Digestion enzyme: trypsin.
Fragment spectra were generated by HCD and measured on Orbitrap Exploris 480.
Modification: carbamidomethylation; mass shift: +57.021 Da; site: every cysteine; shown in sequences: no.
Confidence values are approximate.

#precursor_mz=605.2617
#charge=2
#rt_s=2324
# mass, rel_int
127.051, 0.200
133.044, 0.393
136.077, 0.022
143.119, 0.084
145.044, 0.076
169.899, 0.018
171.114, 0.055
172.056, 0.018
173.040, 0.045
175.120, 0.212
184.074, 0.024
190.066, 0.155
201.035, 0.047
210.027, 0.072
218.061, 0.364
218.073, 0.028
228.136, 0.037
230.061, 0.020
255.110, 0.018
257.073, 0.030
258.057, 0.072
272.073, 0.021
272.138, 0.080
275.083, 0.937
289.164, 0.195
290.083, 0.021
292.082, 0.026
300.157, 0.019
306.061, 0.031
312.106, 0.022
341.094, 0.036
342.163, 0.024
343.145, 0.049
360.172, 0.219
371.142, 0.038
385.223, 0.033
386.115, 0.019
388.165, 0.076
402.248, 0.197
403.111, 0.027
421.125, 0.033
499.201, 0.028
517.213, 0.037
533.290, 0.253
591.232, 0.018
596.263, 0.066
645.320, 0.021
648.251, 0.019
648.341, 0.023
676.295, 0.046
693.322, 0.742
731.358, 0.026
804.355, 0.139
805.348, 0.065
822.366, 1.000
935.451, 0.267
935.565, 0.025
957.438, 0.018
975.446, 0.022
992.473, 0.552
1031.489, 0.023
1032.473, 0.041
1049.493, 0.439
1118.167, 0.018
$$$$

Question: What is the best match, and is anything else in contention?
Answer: CGGLECMLNR, firm

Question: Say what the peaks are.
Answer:
- a1+, 133.044
- int GL-CO, 143.119
- int GL, 171.114
- y1+, 175.120
- a2+, 190.066
- b2+, 218.061
- int LN, 228.136
- b3-H2O+, 257.073
- int EC-H2O, 272.073
- y2-NH3+, 272.138
- b3+, 275.083
- y2+, 289.164
- int EC, 290.083
- int CM, 292.082
- int GLE, 300.157
- a4+, 360.172
- y3-NH3+, 385.223
- b4+, 388.165
- y3+, 402.248
- int ECM-H2O, 403.111
- int ECM, 421.125
- b5-H2O+, 499.201
- b5+, 517.213
- y4+, 533.290
- parent-H2O++, 596.263
- y5-NH3+, 676.295
- y5+, 693.322
- y6-H2O+, 804.355
- y6+, 822.366
- y7+, 935.451
- y8-NH3+, 975.446
- y8+, 992.473
- y9-H2O+, 1031.489
- y9-NH3+, 1032.473
- y9+, 1049.493

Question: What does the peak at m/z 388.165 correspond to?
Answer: The identity of the m/z 388.165 peak is b4+: the first 4 residues (CGGL), charge 1+.